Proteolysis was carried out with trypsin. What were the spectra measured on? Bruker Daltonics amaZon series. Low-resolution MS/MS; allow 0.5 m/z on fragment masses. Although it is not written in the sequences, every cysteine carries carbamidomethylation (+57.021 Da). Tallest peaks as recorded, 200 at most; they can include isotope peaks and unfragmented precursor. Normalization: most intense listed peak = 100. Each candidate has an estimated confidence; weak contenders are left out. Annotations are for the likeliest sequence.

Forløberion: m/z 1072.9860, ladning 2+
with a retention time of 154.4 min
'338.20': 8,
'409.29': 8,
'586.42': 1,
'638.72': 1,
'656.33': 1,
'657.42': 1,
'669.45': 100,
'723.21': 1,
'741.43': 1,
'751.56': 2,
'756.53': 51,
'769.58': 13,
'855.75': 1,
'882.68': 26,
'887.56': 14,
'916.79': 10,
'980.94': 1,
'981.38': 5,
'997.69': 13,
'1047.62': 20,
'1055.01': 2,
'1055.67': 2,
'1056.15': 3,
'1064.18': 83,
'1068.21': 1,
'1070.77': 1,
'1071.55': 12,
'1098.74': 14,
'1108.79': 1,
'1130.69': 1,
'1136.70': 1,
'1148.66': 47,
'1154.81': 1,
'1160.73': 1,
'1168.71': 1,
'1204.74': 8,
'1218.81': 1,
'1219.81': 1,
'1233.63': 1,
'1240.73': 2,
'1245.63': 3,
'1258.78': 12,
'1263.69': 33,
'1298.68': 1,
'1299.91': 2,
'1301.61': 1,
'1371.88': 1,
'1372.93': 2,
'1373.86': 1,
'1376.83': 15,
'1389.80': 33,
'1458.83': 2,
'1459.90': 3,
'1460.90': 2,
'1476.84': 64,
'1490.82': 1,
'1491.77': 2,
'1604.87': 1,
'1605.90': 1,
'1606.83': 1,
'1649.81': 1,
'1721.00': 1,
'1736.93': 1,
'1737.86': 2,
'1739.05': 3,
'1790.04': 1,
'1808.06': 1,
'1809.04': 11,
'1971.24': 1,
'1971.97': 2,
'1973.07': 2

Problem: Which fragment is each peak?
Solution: {"338.20": "y2", "409.29": "y3", "669.45": "y5", "756.53": "y6", "769.58": "b8", "882.68": "b9", "887.56": "y7", "916.79": "y16++", "981.38": "y17++", "997.69": "b10", "1047.62": "y8", "1064.18": "precursor-H2O++", "1098.74": "b11", "1148.66": "y9", "1245.63": "y10-H2O", "1258.78": "b12", "1263.69": "y10", "1376.83": "y11", "1389.80": "b13", "1459.90": "b14-NH3", "1460.90": "b14-NH3 13C", "1476.84": "b14", "1736.93": "b16"}

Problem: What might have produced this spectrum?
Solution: AIEAGVDIIDTCMSPYAYR (99%)

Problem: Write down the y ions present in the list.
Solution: y2, y3, y5, y6, y7, y8, y9, y10, y11, y16 and y17.

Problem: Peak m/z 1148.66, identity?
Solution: The peak at m/z 1148.66 comes from y9, that is, the last 9 residues (TCMSPYAYR), charge 1+.